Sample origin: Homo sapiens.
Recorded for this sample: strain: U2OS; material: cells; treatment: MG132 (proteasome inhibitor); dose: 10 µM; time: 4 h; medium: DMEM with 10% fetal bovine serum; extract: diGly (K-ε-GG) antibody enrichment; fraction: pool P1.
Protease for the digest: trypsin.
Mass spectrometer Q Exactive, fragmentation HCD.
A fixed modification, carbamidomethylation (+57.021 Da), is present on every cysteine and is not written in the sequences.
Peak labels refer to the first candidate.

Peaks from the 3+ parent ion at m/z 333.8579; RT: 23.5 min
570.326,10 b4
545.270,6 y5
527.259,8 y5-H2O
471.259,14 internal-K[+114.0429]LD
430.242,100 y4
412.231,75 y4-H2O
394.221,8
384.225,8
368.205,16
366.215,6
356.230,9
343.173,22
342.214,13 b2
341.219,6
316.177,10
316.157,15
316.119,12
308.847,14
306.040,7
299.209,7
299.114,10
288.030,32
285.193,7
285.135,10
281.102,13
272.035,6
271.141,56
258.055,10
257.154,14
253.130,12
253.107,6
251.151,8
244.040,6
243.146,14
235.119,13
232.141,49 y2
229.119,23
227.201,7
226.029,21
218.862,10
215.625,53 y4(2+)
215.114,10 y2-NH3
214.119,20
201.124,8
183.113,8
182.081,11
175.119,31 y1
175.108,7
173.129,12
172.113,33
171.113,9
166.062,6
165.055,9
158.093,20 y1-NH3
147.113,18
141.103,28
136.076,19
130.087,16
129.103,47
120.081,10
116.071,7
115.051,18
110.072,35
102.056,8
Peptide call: VK[+114.0429]LDPTGR
Confidence in the match: secure
Other candidates: nothing close
Modified residues: a diglycine remnant of ubiquitin on K2
Elemental formula: C42H74N14O14
Explained intensity: 34%
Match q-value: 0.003
Precursor neutral mass: 998.552 Da
Order taken from the database: V1-K2, P5-T6